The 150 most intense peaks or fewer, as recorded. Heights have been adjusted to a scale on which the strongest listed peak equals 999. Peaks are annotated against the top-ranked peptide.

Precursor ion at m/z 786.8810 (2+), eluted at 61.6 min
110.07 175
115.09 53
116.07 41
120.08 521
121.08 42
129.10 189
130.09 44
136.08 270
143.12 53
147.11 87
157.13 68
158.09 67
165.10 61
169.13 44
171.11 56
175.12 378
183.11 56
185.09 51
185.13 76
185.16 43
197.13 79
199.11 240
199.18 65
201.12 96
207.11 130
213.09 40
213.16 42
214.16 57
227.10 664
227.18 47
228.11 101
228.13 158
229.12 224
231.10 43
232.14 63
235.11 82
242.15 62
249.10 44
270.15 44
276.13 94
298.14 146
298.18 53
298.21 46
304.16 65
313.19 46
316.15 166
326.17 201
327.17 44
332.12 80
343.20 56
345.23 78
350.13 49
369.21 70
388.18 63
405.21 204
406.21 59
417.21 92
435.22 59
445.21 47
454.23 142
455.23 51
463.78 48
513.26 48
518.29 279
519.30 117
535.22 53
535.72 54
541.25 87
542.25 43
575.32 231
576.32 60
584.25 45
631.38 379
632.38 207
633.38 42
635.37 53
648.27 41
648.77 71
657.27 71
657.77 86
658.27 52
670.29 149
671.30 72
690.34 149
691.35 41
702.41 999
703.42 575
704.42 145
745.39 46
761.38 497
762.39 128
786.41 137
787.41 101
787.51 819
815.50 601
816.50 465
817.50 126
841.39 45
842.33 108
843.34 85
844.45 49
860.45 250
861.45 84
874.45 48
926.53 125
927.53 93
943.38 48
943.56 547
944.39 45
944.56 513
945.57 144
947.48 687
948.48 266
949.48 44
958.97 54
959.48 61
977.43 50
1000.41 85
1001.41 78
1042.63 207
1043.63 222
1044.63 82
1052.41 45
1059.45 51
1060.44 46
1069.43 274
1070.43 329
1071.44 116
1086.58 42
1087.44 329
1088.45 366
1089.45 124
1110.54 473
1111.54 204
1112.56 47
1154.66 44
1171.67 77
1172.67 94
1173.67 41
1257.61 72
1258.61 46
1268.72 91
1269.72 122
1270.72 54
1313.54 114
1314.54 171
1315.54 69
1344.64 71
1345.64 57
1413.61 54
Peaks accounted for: 175.12 y1, 232.14 y2, 345.23 y3, 575.32 y5, 690.34 y6, 761.38 y7, 860.45 y8, 947.48 y9, 1110.54 y10, 1257.61 y11, 1344.64 y12, 229.12 b2, 316.15 b3, 158.09 y1-NH3, 298.14 b3-H2O, 445.21 b4-H2O, 201.12 a2, 332.12 int DSF-H2O, 350.13 int DSF, 120.08 Imm-F, 136.08 Imm-Y, 121.08 Imm-F M+1, 576.32 y5 M+1, 762.39 y7 M+1, 861.45 y8 M+1, 948.48 y9 M+1, 949.48 y9 M+2, 1111.54 y10 M+1, 1258.61 y11 M+1, 1345.64 y12 M+1
Sequence: LDSFYSVADTEIGR
ID confidence: 0.99
PTMs: none
Chemical formula: C69H105N17O25
Calculated monoisotopic mass: 1571.7468 Da
Precursor mass error: +0.4 ppm
Cleavages seen: 11 of 13
Probably mixed in: FQQHEGDTGSPEVQIALLTER, charge 3, m/z 785.72; its peaks: 276.13 b2, 304.16 y2, 405.21 y3, 518.29 y4, 541.25 b4, 631.38 y5, 670.29 b5, 702.41 y6, 815.50 y7, 943.38 b8, 943.56 y8, 1000.41 b9, 1042.63 y9, 1087.44 b10, 1171.67 y10, 1268.72 y11, 1313.54 b12

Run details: Protease: trypsin. Fragmentation: HCD; instrument: Orbitrap Exploris 480.